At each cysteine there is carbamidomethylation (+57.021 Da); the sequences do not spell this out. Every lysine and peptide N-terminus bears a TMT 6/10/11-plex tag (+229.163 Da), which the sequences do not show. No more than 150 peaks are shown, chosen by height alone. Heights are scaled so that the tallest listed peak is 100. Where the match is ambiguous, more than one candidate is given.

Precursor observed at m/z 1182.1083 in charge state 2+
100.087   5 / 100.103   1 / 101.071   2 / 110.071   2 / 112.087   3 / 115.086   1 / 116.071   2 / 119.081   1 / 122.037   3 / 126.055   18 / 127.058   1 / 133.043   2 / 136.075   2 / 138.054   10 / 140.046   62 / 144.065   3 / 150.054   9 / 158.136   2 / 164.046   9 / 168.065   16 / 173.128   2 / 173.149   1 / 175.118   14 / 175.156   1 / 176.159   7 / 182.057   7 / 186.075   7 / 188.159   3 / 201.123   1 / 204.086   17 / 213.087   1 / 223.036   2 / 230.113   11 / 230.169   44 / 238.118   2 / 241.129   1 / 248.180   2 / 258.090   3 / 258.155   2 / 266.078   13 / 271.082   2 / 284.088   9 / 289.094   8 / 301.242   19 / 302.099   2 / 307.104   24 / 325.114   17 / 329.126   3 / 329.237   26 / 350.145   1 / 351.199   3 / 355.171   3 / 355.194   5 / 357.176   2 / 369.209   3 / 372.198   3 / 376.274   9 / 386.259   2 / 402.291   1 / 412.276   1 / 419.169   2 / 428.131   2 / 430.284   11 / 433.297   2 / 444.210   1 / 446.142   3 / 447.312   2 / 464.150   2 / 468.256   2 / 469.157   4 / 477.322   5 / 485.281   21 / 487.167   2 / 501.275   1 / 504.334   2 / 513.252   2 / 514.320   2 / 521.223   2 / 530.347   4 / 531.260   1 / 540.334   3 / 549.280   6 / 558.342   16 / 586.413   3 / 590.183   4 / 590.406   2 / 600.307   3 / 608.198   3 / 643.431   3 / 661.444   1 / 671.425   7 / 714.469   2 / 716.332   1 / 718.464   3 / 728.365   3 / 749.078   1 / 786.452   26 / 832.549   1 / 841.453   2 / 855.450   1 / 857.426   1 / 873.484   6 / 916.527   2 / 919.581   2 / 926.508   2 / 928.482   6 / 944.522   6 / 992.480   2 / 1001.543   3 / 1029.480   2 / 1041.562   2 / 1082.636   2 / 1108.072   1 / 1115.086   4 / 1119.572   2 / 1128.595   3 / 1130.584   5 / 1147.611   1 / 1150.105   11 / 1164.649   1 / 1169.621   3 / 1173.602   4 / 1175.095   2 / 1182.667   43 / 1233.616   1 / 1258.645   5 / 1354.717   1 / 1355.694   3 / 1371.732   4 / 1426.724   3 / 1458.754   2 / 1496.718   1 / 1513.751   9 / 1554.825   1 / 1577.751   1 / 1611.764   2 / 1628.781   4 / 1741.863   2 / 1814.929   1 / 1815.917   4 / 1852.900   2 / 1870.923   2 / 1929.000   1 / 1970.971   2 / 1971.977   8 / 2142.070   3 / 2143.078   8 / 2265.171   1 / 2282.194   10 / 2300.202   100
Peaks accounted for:
- 175.118: y1 +R
- 549.280: y4 +INM(+15.99)
- 992.480: y8
- 1233.616: y10 +QI
- 1577.751: y14
- 329.237: b1 +V
- 430.284: b2 +T
- 558.342: b3 +Q
- 671.425: b4 +L
- 786.452: b5 +D
- 873.484: b6 +S
- 944.522: b7 +A
- 1001.543: b8 +G
- 1130.584: b9 +E
- 1258.645: b10 +Q
- 1371.732: b11 +I
- 1458.754: b12 +S
- 1814.929: b15 +LQD
- 258.155: y2-CH4SO
- 372.198: y3-CH4SO
- 419.169: y3-NH3
- 485.281: y4-CH4SO
- 600.307: y5-CH4SO
- 728.365: y6-CH4SO
- 841.453: y7-CH4SO
- 928.482: y8-CH4SO
- 1041.562: y9-CH4SO
- 1169.621: y10-CH4SO
- 1426.724: y13-CH4SO
- 1513.751: y14-CH4SO
- 1628.781: y15-CH4SO
- 1741.863: y16-CH4SO
- 1970.971: y18-CH4SO
- 412.276: b2-H2O
- 540.334: b3-H2O
- 926.508: b7-H2O
- 1554.825: b13-NH3
- 301.242: a1
- 402.291: a2
- 530.347: a3
- 643.431: a4
- 916.527: a7
- 1150.105: prec-CH4SO 2+
- 357.176: internal-QLD
- 444.210: internal-QLDS
- 101.071: Q immonium
- 112.087: R-NH3 immonium
- 230.169: intact tag
Suggested sequence: VTQLDSAGEQISLQDINM(+15.99)R
Estimated confidence: 0.99
Mods: oxidation on M18
Elemental formula: C95[13C]4H168N27[15N]O36S
Calculated monoisotopic mass: 2362.2001 Da
Precursor error: +0.8 ppm
Matched intensity: 35%
Bonds covered: 14 of 18
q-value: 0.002
From protein: Wiskott-Aldrich syndrome protein family member (NEMVEDRAFT_v1g129274, A7SRY9)
Residues: 80-98
Order taken from the database: L13-D15, I16-M18

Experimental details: Sample species: Nematostella vectensis. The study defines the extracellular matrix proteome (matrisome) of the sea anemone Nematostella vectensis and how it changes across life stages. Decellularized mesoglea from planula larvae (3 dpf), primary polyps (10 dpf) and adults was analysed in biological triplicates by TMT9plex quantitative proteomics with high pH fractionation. Sample conditions: material: decellularized mesoglea (extracellular matrix). Proteolysis: trypsin. The mass spectrometer was Q Exactive.